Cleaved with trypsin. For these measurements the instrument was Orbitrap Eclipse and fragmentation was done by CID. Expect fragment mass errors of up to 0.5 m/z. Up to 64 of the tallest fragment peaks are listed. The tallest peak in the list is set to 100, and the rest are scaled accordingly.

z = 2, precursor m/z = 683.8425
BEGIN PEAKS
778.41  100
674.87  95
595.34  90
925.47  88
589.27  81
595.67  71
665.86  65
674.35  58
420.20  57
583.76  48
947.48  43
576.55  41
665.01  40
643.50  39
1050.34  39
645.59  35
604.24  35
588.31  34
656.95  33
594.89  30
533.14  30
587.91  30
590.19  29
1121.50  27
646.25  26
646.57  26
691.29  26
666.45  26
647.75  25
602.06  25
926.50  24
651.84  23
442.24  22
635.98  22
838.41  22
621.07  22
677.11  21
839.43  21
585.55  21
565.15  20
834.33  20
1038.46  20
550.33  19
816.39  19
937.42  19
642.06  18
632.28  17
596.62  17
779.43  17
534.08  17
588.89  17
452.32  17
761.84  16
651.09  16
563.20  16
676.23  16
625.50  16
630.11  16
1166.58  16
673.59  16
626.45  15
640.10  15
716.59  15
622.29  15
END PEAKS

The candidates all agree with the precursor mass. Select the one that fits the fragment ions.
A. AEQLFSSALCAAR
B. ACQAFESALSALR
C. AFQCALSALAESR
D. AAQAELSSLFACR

Answer A: AEQLFSSALCAAR. Match counts for b and y ions: 16 for A, 3 for B, 1 for C and 0 for D.

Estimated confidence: firm, 99%
Marked peaks:
420.20: y4
533.14: y5
604.24: y6
691.29: y7
778.41: y8
925.47: y9
1038.46: y10
1166.58: y11
583.76: y11^2
442.24: b4
589.27: b5
676.23: b6
834.33: b8
947.48: b9
1050.34: b10
1121.50: b11
816.39: b8-18
674.87: p-18^2
590.19: b5 iso1
779.43: y8 iso1
926.50: y9 iso1